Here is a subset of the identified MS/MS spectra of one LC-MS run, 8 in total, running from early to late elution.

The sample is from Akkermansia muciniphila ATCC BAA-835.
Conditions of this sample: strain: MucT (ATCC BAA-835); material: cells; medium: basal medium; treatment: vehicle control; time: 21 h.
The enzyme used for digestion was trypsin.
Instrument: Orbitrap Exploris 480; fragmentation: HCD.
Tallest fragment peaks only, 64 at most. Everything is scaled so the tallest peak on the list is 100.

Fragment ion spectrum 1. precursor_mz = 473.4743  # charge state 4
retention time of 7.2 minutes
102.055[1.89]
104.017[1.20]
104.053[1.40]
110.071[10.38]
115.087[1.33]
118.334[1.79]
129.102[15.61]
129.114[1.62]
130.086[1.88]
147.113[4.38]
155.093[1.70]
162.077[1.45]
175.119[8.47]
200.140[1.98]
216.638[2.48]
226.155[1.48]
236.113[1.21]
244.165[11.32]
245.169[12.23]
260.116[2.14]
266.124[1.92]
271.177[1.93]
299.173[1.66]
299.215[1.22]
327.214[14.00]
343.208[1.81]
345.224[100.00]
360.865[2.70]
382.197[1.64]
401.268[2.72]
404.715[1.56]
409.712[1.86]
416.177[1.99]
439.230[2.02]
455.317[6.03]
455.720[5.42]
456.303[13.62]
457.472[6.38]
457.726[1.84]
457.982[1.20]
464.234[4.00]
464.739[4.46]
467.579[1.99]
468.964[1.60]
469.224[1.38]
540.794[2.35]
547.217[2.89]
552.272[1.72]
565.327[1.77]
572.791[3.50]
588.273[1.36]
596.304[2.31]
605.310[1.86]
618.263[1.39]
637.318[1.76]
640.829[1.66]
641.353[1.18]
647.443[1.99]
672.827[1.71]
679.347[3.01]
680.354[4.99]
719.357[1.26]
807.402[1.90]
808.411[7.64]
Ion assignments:
y1 +K: 147.113
y6: 679.347
y10(2+): 572.791
y10(3+): 382.197
y11(2+) +E: 637.318
y12(2+) +A: 672.827
b4: 416.177
b5 +M: 547.217
b6 +A: 618.263
y1-H2O: 129.102
y1-NH3: 130.086
y2-H2O: 200.140
y10-CH4SO(2+): 540.794
y12-CH4SO(2+): 640.829
precursor-CH4SO(4+): 457.472
precursor-H2O(4+): 468.964
precursor-NH3(4+): 469.224
Imm-E: 102.055
Imm-M: 104.053
Imm-H: 110.071
precursor-CH4SO(4+) M+1: 457.726
Best candidate: GDKDMAEAKEHM(+15.99)KEGAK
Match probability: 90%
Mods: oxidation on M12
Error: +3.7 ppm
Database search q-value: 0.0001

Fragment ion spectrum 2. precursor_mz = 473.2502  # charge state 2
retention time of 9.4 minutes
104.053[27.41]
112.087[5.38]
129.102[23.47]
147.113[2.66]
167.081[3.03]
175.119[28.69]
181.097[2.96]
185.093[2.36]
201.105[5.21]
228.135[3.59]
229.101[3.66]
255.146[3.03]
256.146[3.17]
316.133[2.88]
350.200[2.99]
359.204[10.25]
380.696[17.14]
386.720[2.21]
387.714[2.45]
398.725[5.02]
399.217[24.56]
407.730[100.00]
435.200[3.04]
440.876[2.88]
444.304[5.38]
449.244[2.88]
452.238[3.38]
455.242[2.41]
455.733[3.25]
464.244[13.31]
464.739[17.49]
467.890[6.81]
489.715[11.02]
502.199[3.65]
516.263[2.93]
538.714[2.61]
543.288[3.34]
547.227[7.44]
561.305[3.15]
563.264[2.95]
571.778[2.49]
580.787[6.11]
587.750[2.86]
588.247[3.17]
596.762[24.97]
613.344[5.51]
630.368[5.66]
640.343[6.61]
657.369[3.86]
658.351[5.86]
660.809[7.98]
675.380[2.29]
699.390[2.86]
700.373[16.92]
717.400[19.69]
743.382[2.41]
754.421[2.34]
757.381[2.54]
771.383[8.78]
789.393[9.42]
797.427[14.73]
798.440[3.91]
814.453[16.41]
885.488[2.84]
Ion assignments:
y1 +R: 175.119
y3 +IR: 444.304
y5 +GE: 630.368
y6 +S: 717.400
y6(2+): 359.204
y7 +P: 814.453
y7(2+): 407.730
b2 +MP: 229.101
b3 +S: 316.133
b5 +GE: 502.199
b7 +IR: 771.383
y5-NH3: 613.344
y6-H2O: 699.390
y6-NH3: 700.373
y6-H2O(2+): 350.200
y7-NH3: 797.427
y7-H2O(2+): 398.725
y7-NH3(2+): 399.217
a2: 201.105
a7: 743.382
precursor-H2O(2+): 464.244
precursor-NH3(2+): 464.739
internal PS-H2O: 167.081
internal PS: 185.093
internal PSGEIR: 640.343
Imm-M: 104.053
Imm-R-NH3: 112.087
Best candidate: MPSGEIRR
Match probability: 99%
Mods: none
Error: -0.4 ppm
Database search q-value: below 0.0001

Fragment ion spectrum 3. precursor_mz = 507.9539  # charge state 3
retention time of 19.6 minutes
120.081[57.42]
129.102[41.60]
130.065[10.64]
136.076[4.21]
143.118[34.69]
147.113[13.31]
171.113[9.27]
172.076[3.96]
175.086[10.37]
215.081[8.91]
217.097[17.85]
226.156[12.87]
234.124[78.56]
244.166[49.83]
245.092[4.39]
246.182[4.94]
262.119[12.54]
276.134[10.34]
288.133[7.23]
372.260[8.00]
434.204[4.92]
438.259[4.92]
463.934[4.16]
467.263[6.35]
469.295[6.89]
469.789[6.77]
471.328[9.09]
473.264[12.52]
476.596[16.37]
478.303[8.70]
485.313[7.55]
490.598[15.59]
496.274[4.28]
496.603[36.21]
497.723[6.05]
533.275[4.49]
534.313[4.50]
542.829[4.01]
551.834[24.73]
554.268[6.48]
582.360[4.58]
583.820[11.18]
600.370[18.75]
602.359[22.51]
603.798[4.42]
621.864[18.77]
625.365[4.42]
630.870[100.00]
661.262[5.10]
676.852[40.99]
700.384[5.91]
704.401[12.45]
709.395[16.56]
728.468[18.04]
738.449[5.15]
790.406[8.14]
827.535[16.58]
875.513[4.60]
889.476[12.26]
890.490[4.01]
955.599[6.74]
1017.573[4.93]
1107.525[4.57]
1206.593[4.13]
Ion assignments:
y1 +K: 147.113
y2 +P: 244.166
y3 +K: 372.260
y4 +V: 471.328
y5 +E: 600.370
y6 +K: 728.468
y7 +V: 827.535
y8 +Q: 955.599
y8(2+): 478.303
y9(2+) +F: 551.834
y10(2+) +T: 602.359
y11(2+) +G: 630.870
y12(2+) +F: 704.401
b2 +NF: 262.119
y1-H2O: 129.102
y2-H2O: 226.156
y5-H2O: 582.360
y8-H2O(2+): 469.295
y8-NH3(2+): 469.789
y9-H2O(2+): 542.829
y11-H2O(2+): 621.864
b2-NH3: 245.092
a2: 234.124
internal FQ: 276.134
internal GTFQ: 434.204
Imm-F: 120.081
Best candidate: NFGTFQVKEVKPK
Match probability: 99%
Mods: none
Error: +3.1 ppm
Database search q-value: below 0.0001

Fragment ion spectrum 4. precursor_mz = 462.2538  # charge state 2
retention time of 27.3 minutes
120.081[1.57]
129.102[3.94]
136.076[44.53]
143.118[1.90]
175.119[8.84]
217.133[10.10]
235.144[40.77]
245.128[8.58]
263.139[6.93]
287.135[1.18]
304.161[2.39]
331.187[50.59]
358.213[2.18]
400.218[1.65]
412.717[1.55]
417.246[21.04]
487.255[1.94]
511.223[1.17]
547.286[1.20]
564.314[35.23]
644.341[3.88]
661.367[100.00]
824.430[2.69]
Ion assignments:
y1 +R: 175.119
y2 +E: 304.161
y3 +I: 417.246
y4 +F: 564.314
y5 +P: 661.367
y5(2+): 331.187
y6 +Y: 824.430
y6(2+): 412.717
b2 +VY: 263.139
y2-NH3: 287.135
y3-NH3: 400.218
y4-NH3: 547.286
y5-NH3: 644.341
b2-H2O: 245.128
a2: 235.144
internal PFI: 358.213
internal PFIE: 487.255
Imm-F: 120.081
Imm-Y: 136.076
Best candidate: VYPFIER
Match probability: 99%
Mods: none
Error: +1.9 ppm
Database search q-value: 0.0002

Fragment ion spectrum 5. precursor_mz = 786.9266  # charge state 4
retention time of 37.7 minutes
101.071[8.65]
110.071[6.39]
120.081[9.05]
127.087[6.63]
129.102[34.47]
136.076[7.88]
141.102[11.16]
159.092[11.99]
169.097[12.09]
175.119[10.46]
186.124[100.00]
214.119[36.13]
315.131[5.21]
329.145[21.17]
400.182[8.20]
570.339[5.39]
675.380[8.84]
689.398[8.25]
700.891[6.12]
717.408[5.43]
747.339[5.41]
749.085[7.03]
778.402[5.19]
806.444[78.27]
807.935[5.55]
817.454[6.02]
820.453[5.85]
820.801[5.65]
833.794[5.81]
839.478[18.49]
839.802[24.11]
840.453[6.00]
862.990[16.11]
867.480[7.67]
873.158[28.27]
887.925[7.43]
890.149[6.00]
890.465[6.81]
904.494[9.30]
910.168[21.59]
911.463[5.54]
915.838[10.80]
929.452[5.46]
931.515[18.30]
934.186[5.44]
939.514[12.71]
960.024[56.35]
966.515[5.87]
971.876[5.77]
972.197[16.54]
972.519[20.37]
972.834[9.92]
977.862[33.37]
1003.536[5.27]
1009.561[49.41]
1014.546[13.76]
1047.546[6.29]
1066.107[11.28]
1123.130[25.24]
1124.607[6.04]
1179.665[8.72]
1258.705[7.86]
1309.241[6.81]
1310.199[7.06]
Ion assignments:
y1 +R: 175.119
y12(2+): 700.891
y14(2+) +PN: 806.444
y15(2+) +I: 862.990
y16(2+) +H: 931.515
y17(2+) +G: 960.024
y18(2+) +V: 1009.561
y19(2+) +I: 1066.107
y20(2+) +N: 1123.130
y20(3+): 749.085
y21(2+) +I: 1179.665
y22(3+) +T: 820.453
y23(2+) +G: 1258.705
y23(3+): 839.478
y24(2+) +T: 1309.241
y24(3+): 873.158
y25(3+) +Q: 915.838
y26(3+) +A: 939.514
y27(3+) +D: 977.862
b2 +NV: 214.119
b3 +D: 329.145
b4 +A: 400.182
a2: 186.124
internal DAQ: 315.131
Imm-Q: 101.071
Imm-H: 110.071
Imm-F: 120.081
Best candidate: NVDAQTGTINIVGHIPNPNLTLRPGMFVR
Match probability: 99%
Mods: none
Error: +3.5 ppm
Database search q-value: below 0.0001

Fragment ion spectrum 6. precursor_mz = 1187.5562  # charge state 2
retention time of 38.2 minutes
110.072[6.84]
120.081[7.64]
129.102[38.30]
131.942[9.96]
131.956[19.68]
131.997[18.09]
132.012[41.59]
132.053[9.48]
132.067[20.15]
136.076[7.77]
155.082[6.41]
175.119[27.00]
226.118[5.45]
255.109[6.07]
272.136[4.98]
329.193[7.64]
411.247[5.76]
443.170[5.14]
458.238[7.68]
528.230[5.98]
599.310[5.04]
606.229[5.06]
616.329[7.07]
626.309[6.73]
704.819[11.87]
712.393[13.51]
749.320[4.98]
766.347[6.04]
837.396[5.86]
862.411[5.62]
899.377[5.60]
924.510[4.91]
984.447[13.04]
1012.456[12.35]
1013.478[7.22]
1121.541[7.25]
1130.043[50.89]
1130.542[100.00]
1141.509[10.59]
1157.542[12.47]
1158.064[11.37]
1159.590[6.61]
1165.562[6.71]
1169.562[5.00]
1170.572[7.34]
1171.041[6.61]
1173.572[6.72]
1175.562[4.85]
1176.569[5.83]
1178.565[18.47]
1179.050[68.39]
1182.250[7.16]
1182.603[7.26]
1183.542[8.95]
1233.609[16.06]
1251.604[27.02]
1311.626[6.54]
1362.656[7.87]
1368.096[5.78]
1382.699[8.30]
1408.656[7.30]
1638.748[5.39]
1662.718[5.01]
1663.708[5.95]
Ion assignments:
y1 +R: 175.119
y3 +HV: 411.247
y5 +GM: 599.310
y6 +I: 712.393
y11: 1233.609
y12 +E: 1362.656
y14 +FE: 1638.748
y19(2+): 1130.043
b2 +DR: 272.136
b8: 1012.456
b9 +E: 1141.509
b14: 1662.718
b2-NH3: 255.109
b4-NH3: 443.170
b5-NH3: 606.229
precursor-NH3(2+): 1179.050
Imm-H: 110.072
Imm-F: 120.081
Imm-Y: 136.076
y19(2+) M+1: 1130.542
b14 M+1: 1663.708
Best candidate: DRMGYLFEEGTFSEIGMHVR
Match probability: 99%
Mods: none
Error: +4.1 ppm
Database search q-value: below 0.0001

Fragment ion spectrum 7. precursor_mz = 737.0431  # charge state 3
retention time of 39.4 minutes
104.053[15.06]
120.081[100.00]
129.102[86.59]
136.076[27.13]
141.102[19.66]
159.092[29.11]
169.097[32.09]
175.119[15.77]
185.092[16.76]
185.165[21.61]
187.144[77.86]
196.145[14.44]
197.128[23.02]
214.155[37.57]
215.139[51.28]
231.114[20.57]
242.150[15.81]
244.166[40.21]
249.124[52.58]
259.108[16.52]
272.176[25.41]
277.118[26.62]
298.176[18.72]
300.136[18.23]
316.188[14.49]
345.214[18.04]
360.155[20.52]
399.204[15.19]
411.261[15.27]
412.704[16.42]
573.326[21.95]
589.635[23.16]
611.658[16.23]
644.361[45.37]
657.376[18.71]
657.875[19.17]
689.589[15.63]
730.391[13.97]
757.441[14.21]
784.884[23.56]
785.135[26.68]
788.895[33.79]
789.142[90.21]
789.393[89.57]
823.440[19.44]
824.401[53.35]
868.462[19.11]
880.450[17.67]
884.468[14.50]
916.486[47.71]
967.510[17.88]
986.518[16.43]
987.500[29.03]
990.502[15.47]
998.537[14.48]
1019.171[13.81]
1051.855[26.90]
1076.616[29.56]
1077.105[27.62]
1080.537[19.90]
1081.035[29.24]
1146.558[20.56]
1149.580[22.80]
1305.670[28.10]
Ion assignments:
y2 +PK: 244.166
y3 +T: 345.214
y5 +LD: 573.326
y6 +A: 644.361
y7 +L: 757.441
y9 +DN: 986.518
y10 +Y: 1149.580
y12 +GV: 1305.670
y17(2+): 916.486
b2 +EF: 277.118
y1-H2O: 129.102
y15-H2O(2+): 823.440
b2-H2O: 259.108
b3-H2O: 360.155
a2: 249.124
internal PAM: 300.136
internal PAMV: 399.204
Imm-M: 104.053
Imm-F: 120.081
Imm-Y: 136.076
Best candidate: EFTPAMVKGVYDNLALDTPK
Match probability: 99%
Mods: none
Error: -2.8 ppm
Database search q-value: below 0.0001

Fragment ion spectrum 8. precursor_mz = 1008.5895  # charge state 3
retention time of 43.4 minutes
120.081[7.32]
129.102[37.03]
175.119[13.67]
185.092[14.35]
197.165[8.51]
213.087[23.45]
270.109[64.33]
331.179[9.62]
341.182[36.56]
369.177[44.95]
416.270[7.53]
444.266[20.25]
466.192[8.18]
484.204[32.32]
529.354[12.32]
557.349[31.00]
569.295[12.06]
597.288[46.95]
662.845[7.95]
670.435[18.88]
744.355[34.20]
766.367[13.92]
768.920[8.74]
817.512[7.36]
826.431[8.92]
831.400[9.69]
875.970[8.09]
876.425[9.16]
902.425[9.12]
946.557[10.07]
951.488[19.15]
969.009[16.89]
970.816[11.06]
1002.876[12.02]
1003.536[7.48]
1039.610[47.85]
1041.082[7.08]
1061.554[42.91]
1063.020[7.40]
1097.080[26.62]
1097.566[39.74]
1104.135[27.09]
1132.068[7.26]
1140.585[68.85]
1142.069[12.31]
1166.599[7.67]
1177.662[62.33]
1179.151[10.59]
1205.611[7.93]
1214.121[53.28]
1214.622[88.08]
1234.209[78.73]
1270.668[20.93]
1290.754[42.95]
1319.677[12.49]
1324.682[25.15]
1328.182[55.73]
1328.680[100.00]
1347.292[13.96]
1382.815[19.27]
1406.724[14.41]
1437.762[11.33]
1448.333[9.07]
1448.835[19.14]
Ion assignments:
y1 +R: 175.119
y17(2+): 1039.610
y18(2+) +E: 1104.135
y19(2+) +F: 1177.662
y20(2+) +L: 1234.209
y21(2+) +I: 1290.754
y22(2+) +L: 1347.292
y23(2+) +A: 1382.815
y24(2+) +M: 1448.333
b3 +KMA: 331.179
b4 +L: 444.266
b5 +I: 557.349
b6 +L: 670.435
b7 +F: 817.512
b8 +E: 946.557
a4: 416.270
a5: 529.354
Imm-F: 120.081
y24(2+) M+1: 1448.835
Best candidate: KMALILFEPFIIHRLKELGYVHTVR
Match probability: 90%
Mods: none
Error: +5.3 ppm
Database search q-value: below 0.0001
Apparently also in the isolation window: DPGVDLFSAGQWVDVIGTSKGKGFQGAMR/3 at m/z 1008.52, with b2 213.087, b3 270.109, b4 369.177, b5 484.204, b6 597.288, b7 744.355, y7 766.367, b9 902.425, y9 951.488, y13 1324.682, y14 1437.762